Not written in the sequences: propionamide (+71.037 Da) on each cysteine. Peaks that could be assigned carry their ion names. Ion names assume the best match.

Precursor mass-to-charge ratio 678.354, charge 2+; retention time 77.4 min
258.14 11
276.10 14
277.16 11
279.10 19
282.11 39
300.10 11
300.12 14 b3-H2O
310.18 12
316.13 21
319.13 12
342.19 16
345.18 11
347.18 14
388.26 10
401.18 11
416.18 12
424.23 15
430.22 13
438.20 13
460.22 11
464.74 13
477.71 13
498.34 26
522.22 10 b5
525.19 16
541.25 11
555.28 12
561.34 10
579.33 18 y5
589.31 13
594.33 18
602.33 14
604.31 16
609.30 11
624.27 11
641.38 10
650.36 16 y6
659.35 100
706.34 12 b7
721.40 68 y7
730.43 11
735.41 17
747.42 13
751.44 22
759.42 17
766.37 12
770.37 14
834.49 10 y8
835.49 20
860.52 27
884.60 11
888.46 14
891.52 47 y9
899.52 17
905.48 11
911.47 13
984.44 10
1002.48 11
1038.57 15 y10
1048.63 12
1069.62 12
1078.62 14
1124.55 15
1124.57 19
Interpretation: DTTFGLAAGVFTR (confidence 0.99)
Molecular formula: C61H94N16O19
Monoisotopic mass: 1354.6881 Da
Share of listed intensity explained: 19%
Cleavages seen: 6 of 12
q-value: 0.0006
From protein: 4-trimethylaminobutyraldehyde dehydrogenase (ALDH9A1, P49189)
Residues: 414-426
Measured neutral mass: 1354.693 Da
Cleavage: one end was not made by the enzyme

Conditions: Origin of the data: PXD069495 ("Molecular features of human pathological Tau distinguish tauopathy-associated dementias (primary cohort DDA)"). Sample from Homo sapiens. Conditions of this sample: material: cerebral cortex; clinical group: Alzheimer disease; extract: sarkosyl-insoluble fraction. The proteins were cleaved with trypsin. Source instrument: timsTOF Pro.